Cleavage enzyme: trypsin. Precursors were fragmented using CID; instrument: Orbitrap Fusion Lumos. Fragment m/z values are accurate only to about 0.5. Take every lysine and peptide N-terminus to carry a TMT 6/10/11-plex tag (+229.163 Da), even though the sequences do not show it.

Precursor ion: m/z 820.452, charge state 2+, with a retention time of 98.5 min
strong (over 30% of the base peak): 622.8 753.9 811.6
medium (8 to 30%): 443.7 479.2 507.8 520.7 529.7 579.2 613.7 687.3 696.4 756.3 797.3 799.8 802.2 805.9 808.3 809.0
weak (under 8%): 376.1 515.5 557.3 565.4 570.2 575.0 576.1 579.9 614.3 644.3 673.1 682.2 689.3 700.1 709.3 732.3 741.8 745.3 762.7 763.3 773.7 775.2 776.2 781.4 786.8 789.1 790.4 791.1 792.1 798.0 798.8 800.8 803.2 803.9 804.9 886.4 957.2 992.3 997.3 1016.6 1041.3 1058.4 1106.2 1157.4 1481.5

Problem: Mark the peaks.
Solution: [(886.4, "b4"), (479.2, "b5 2+ +A"), (529.7, "b6 2+ +T"), (622.8, "b8 2+ +VS"), (696.4, "b9 2+ +F"), (753.9, "b10 2+ +D"), (811.6, "p-H2O 2+")]

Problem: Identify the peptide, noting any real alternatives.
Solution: LKGEATVSFDD
Assignment confidence: firm, 98%

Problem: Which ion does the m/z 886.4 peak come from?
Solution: Peak m/z 886.4 -> b4: the first 4 residues (LKGE), charge 1+.

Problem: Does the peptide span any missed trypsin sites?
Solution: Uncut after K2; total 1.

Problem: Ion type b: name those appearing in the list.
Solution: b4, b5, b6, b8, b9 and b10.